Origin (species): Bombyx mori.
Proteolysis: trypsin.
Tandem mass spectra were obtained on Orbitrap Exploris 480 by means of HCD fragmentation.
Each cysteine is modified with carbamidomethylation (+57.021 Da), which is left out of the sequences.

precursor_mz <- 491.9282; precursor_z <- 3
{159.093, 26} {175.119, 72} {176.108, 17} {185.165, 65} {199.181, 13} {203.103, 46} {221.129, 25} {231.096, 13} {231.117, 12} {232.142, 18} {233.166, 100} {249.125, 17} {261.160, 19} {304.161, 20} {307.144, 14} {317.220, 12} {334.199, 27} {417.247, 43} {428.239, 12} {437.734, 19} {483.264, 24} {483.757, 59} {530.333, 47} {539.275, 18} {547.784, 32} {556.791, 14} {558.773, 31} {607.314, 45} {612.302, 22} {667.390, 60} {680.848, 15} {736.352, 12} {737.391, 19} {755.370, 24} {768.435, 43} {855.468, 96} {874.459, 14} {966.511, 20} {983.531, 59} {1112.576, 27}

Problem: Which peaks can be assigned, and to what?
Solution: 175.12 -> y1; 203.10 -> int TE-CO; 221.13 -> int FT-CO; 231.10 -> int TE; 233.17 -> a2; 249.13 -> int FT; 261.16 -> b2; 304.16 -> y2; 334.20 -> y5++; 417.25 -> y3; 428.24 -> y7++; 483.26 -> y8-H2O++; 483.76 -> y8-NH3++; 530.33 -> y4; 547.78 -> y9-H2O++; 556.79 -> y9++; 607.31 -> y10++; 667.39 -> y5; 680.85 -> y11++; 737.39 -> prec++; 768.44 -> y6; 855.47 -> y7; 966.51 -> y8-NH3; 983.53 -> y8; 1112.58 -> y9

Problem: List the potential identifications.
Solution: IFTEQSTHLLER, 0.99

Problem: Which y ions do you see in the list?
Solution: y1, y2, y3, y4, y5, y6, y7, y8, y9, y10 and y11.

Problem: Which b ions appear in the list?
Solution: b2.